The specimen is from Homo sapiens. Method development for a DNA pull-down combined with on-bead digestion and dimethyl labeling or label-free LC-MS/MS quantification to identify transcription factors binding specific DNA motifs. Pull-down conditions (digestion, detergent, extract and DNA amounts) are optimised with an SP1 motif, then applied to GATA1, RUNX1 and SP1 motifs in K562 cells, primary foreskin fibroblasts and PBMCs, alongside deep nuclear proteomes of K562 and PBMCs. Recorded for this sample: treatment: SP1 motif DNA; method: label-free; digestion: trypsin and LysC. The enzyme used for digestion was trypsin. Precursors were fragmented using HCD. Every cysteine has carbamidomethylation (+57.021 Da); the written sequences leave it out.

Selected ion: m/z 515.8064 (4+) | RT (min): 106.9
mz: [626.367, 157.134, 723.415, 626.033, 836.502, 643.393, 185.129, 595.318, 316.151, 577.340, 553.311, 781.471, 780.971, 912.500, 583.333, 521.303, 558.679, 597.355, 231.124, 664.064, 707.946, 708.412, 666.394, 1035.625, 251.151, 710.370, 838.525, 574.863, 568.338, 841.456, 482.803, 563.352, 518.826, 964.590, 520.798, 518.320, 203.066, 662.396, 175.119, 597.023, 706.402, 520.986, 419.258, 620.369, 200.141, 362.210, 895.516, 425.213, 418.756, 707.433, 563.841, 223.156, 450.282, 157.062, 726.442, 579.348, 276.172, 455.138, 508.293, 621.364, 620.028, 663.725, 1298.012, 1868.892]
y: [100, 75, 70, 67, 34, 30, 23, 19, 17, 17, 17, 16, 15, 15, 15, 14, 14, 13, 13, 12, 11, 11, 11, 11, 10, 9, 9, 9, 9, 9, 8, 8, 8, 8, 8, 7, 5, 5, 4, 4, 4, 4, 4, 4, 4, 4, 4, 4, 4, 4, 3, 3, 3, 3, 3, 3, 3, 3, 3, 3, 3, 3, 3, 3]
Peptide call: ALSDLFKHLAKIGLSYRK (99%)
Share of listed intensity explained: 72% | Bond coverage: 14 of 17 | Protein's organism: Homo sapiens
Fragment matches: 157.134: a2 | 185.129: b2 | 200.141: int(AK) | 203.066: int(SD) | 223.156: int(HL-CO) | 251.151: int(HL) | 276.172: int(FK) | 316.151: int(LSD) | 362.210: y6^2 | 418.756: y7^2 | 450.282: int(KHLA) | 482.803: y8^2 | 518.320: y9^2 | 518.826: y9^2+i | 520.986: y13^3 | 553.311: y4 | 558.679: y14^3 | 574.863: y10^2 | 597.023: y15^3 | 626.033: y16^3 | 626.367: y16^3+i | 643.393: y11^2 | 663.725: y17^3 | 666.394: y5 | 707.433: y12^2 | 723.415: y6 | 780.971: y13^2 | 781.471: y13^2+i | 836.502: y7 | 912.500: b8 | 964.590: y8 | 1035.625: y9